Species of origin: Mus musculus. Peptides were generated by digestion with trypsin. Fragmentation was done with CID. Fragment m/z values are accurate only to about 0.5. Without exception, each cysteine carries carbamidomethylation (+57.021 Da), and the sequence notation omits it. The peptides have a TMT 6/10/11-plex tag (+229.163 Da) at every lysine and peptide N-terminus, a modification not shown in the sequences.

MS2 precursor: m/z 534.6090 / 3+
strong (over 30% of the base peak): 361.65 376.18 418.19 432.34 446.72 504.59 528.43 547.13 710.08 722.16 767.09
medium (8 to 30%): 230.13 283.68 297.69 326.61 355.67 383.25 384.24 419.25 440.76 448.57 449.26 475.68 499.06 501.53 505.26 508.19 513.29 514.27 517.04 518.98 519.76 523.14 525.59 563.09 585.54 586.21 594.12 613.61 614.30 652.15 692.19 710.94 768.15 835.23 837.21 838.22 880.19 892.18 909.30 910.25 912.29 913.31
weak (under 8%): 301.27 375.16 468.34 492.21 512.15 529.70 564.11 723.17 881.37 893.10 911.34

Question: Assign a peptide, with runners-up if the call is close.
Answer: NSYQIGYDGSLR
Confidence: secure

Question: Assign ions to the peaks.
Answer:
355.67	y6++
361.65	b4++
384.24	y7++
418.19	b5++
432.34	y4
440.76	y8++
446.72	b6++
504.59	y9++
547.13	y5
585.54	b8++
594.12	b3
614.30	b9++
710.08	y6
710.94	y6 M+1
722.16	b4
723.17	b4 M+1
767.09	y7
768.15	y7 M+1
835.23	b5
880.19	y8
881.37	y8 M+1
892.18	b6
893.10	b6 M+1